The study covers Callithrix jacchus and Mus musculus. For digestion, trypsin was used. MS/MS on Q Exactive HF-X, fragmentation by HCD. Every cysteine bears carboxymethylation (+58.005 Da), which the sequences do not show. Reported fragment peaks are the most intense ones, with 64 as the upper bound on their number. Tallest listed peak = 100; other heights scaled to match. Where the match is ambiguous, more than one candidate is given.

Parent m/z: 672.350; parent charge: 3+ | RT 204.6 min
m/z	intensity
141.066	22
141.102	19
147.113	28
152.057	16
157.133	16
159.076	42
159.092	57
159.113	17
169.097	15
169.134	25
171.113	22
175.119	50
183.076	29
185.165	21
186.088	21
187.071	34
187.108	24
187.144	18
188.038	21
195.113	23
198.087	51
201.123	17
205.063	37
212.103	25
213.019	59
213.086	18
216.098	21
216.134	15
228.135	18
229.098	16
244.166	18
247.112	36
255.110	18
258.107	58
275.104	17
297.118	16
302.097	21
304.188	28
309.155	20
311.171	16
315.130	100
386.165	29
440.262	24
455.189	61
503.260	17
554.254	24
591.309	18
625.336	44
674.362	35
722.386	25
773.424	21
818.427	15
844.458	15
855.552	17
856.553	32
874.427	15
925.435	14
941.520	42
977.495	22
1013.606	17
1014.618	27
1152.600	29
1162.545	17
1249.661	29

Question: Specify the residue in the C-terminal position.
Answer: Arginine (R).

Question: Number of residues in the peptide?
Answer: It contains 21 residues.

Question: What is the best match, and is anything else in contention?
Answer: (+42.01)-SAGGASVPPPPNPAVSFPAPR, probability 99%

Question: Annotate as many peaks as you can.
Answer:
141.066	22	?
141.102	19	?
147.113	28	?
152.057	16	?
157.133	16	?
159.076	42	?
159.092	57	?
159.113	17	?
169.097	15	?
169.134	25	?
171.113	22	?
175.119	50	y1
183.076	29	b2-H2O
185.165	21	?
186.088	21	internal AGG
187.071	34	?
187.108	24	?
187.144	18	?
188.038	21	?
195.113	23	?
198.087	51	internal GAS-H2O
201.123	17	?
205.063	37	?
212.103	25	?
213.019	59	?
213.086	18	?
216.098	21	internal GAS
216.134	15	?
228.135	18	?
229.098	16	?
244.166	18	?
247.112	36	?
255.110	18	?
258.107	58	b3
275.104	17	?
297.118	16	b4-H2O
302.097	21	?
304.188	28	?
309.155	20	internal PPN
311.171	16	?
315.130	100	b4
386.165	29	b5
440.262	24	y4
455.189	61	b6-H2O
503.260	17	internal PPPPN
554.254	24	b7-H2O
591.309	18	?
625.336	44	y12^2
674.362	35	y6
722.386	25	y14^2
773.424	21	y7
818.427	15	?
844.458	15	y8
855.552	17	?
856.553	32	?
874.427	15	?
925.435	14	?
941.520	42	y9
977.495	22	?
1013.606	17	?
1014.618	27	?
1152.600	29	y11
1162.545	17	?
1249.661	29	y12

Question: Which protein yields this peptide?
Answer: Mal, T cell differentiation protein 2 (MAL2, A0A5F4WLA3, Callithrix jacchus), residues 2 to 22.